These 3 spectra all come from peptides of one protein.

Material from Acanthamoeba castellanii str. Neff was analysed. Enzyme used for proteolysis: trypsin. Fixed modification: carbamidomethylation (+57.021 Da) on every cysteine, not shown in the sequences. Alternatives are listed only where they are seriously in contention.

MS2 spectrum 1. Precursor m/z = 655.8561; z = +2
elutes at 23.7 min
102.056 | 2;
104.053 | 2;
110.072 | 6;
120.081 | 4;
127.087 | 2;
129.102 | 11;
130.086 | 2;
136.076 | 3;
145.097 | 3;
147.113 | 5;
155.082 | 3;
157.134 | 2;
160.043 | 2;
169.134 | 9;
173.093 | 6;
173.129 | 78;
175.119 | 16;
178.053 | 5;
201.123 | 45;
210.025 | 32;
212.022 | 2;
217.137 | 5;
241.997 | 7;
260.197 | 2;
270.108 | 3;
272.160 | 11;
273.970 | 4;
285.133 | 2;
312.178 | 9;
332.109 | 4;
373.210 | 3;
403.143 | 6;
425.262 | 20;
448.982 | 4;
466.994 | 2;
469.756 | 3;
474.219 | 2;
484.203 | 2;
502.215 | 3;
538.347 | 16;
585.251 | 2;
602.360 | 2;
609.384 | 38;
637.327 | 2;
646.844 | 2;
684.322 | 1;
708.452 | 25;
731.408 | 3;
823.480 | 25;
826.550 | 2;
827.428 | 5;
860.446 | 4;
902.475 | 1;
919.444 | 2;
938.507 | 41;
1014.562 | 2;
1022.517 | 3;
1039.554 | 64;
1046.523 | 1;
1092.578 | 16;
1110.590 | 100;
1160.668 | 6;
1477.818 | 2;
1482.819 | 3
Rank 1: SIATDDVAILHR
Estimated probability: 99%
Fragment annotation: 175.119 y1; 312.178 y2; 425.262 y3; 538.347 y4; 609.384 y5; 708.452 y6; 823.480 y7; 938.507 y8; 469.756 y8++; 1039.554 y9; 1110.590 y10; 201.123 b2; 272.160 b3; 373.210 b4; 1092.578 y10-H2O; 585.251 b6-H2O; 684.322 b7-H2O; 173.129 a2; 145.097 int(AT-CO); 155.082 int(AT-H2O); 173.093 int(AT); 332.109 int(TDD); 403.143 int(ATDD); 110.072 imm(H)

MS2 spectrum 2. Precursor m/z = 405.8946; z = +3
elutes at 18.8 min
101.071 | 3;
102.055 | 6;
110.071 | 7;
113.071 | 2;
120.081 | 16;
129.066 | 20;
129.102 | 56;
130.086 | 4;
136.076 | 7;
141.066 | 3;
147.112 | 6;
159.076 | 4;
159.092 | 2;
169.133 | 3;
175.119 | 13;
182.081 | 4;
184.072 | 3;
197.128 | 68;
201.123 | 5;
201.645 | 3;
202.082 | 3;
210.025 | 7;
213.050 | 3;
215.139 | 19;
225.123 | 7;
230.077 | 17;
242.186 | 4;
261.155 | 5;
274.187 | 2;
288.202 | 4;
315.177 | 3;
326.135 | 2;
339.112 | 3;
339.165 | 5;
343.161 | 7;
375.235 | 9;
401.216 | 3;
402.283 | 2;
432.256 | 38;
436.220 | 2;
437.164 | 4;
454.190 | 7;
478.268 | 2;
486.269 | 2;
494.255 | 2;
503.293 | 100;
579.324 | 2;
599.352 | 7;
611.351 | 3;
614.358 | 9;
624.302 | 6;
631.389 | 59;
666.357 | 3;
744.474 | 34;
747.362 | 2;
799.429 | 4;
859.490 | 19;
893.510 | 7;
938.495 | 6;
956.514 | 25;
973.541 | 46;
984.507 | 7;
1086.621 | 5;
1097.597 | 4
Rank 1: EINDLKAGSLR
Estimated probability: 99%
Fragment annotation: 175.119 y1; 288.202 y2; 375.235 y3; 432.256 y4; 503.293 y5; 631.389 y6; 744.474 y7; 859.490 y8; 973.541 y9; 1086.621 y10; 486.269 y5-NH3; 614.358 y6-NH3; 956.514 y9-NH3; 478.268 y9-H2O++; 225.123 b2-H2O; 339.165 b3-H2O; 454.190 b4-H2O; 102.055 a1; 215.139 a2; 101.071 int(AG-CO); 129.066 int(AG); 201.123 int(SL); 202.082 int(ND-CO); 230.077 int(ND); 242.186 int(LK); 343.161 int(IND)

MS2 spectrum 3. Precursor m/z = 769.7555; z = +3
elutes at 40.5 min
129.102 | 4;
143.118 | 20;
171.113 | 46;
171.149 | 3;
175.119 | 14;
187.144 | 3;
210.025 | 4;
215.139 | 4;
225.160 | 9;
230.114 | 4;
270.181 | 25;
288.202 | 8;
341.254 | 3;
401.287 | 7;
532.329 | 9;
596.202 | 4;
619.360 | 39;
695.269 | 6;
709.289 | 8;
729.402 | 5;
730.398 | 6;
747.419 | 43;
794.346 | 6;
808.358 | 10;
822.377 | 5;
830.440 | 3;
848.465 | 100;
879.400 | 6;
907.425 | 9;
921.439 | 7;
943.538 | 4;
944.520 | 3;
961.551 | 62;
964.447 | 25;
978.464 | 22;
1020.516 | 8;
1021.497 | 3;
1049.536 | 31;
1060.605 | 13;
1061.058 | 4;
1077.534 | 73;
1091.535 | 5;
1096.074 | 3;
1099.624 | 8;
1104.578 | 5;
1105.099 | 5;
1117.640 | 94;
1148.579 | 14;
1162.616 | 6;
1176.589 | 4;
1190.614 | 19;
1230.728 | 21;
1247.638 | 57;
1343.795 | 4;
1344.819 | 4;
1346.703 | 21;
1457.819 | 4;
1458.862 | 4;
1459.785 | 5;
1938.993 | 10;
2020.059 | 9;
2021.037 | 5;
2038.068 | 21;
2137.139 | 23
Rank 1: VAVVDDNHNLIGVLTQSMLLR
Estimated probability: 99%
Fragment annotation: 175.119 y1; 288.202 y2; 401.287 y3; 532.329 y4; 619.360 y5; 747.419 y6; 848.465 y7; 961.551 y8; 1117.640 y10; 1230.728 y11; 1343.795 y12; 1938.993 y17; 2038.068 y18; 2137.139 y19; 171.113 b2; 270.181 b3; 964.447 b9; 1077.534 b10; 1190.614 b11; 1247.638 b12; 1346.703 b13; 1459.785 b14; 730.398 b14++; 2020.059 b19; 729.402 y6-H2O; 943.538 y8-H2O; 944.520 y8-NH3; 1099.624 y10-H2O; 2021.037 y18-NH3; 1096.074 y20-NH3++; 143.118 a2; 1049.536 a10; 1162.616 a11; 187.144 int(LT-CO); 215.139 int(LT); 230.114 int(TQ)

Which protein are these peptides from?
CBS domain containing protein (ACA1_077280, L8GM13).

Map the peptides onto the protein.
SIATDDVAILHR (84-95), VAVVDDNHNLIGVLTQSMLLR (143-163), EINDLKAGSLR (174-184).

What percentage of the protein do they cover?
Coverage 14% (44/318 residues).